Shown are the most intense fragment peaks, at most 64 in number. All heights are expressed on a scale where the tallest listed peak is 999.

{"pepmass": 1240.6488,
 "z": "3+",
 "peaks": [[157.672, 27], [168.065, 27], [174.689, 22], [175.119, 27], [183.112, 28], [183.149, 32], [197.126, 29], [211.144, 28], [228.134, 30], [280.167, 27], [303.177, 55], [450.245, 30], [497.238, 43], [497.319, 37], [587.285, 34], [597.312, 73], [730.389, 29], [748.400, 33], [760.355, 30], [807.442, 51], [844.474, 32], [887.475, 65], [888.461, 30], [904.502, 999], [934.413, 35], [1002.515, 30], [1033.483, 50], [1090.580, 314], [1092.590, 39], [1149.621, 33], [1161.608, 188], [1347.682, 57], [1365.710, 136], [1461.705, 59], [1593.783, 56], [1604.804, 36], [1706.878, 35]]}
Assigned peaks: 175.119 -> y1+, 303.177 -> y3+, 450.245 -> y4+, 597.312 -> y5+, 807.442 -> y7+, 904.502 -> y8+, 1090.580 -> y9+, 1161.608 -> y10+, 1347.682 -> y11+, 934.413 -> b9+, 1033.483 -> b10+, 887.475 -> y8-NH3+, 587.285 -> b6-H2O+, 183.149 -> internal-PL-CO, 197.126 -> internal-VP, 211.144 -> internal-PL, 228.134 -> internal-LN
Proposed sequence: ELGGFTEEAVVPLGLYTGQLALNWAWPPIFFGAR
Certainty: 90%
Modified residues: none; Elemental formula: C179H259N41O46; Calculated mass: 3718.9188 Da; Precursor error: +1.6 ppm; Cleavages seen: 11 of 33; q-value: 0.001; Residues the ladder does not order: E1-A9, V11-N23, P28-I29, G32-A33

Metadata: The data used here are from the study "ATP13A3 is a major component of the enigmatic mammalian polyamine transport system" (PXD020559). Sample species: Cricetulus griseus. Enzymatic digestion was performed using trypsin. Spectra were acquired on Q Exactive HF. Multiply charged fragments may be listed at their singly charged m/z, since the data were charge-deconvoluted.